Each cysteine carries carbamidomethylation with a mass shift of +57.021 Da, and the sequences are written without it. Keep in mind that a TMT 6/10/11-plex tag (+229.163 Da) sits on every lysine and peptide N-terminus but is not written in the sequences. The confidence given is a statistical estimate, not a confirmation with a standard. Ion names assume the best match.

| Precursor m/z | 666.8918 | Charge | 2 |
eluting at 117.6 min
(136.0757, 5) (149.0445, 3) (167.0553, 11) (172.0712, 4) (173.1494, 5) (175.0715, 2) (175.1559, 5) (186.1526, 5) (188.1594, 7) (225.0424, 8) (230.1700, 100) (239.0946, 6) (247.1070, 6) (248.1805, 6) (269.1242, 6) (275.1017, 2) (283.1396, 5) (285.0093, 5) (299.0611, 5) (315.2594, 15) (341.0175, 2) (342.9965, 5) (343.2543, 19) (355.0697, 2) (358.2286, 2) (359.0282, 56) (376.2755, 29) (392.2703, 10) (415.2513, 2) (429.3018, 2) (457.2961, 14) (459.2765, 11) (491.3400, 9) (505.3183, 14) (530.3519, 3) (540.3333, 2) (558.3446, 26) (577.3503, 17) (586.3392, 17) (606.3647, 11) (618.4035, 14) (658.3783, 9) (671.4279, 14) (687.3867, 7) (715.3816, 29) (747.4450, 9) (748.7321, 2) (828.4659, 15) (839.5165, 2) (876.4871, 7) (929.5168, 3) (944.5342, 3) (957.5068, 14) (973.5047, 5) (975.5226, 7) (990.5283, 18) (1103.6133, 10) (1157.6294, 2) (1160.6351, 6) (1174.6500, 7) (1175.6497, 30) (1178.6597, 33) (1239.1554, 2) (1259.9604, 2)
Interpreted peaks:
whole tag 230.1700
a1 315.2594
b1 343.2543
y1 376.2755
a2 429.3018
b2 457.2961
y2 505.3183
a3 558.3446
b3 586.3392
y3 618.4035
prec-NH3++ 658.3783
a4 687.3867
b4 715.3816
y4 747.4450
b5 828.4659
y5 876.4871
a6 929.5168
b6 957.5068
y6-NH3 973.5047
y6 990.5283
Suggested sequence: LNEEIEK, weak; alternatively LNEELEK, weak
The I/L forms fit the peaks equally well.
Observed mass: 1331.769 Da
Probably mixed in: GATVLPANTPGNVGSGK, charge 3, m/z 666.72; its peaks: b2 358.2286, b3 459.2765, y4 577.3503, b5 671.4279, b7 839.5165, y8 944.5342

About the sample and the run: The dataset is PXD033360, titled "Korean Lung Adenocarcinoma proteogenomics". Sample organism: Homo sapiens. The sample was digested using trypsin. Data were collected with HCD fragmentation on Q Exactive.